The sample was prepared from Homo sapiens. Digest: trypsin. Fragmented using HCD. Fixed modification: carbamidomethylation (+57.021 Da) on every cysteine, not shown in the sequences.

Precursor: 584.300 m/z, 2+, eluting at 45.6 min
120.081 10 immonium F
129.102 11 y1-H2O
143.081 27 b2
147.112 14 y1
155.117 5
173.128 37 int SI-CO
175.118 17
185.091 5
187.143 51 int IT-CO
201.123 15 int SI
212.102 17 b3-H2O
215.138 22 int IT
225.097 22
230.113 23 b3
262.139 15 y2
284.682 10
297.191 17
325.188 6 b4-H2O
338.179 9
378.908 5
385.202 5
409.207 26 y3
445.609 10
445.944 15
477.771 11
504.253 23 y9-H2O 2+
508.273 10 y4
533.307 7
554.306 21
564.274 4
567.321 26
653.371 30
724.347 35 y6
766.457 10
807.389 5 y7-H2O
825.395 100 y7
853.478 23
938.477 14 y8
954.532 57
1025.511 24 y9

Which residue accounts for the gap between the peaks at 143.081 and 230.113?
The difference is 87.032, which corresponds to serine (S), residue mass 87.032.

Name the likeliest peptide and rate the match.
AASITSEVFN(deam)K [0.90]

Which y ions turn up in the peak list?
y1, y2, y3, y4, y6, y7, y8 and y9.

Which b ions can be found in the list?
b2 and b3.

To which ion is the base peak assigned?
Assignment for m/z 825.395: y7, i.e. the last 7 residues (TSEVFNK), charge 1+.

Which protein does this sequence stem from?
FACT complex subunit SPT16 (SUPT16H, Q9Y5B9), residues 186 to 196.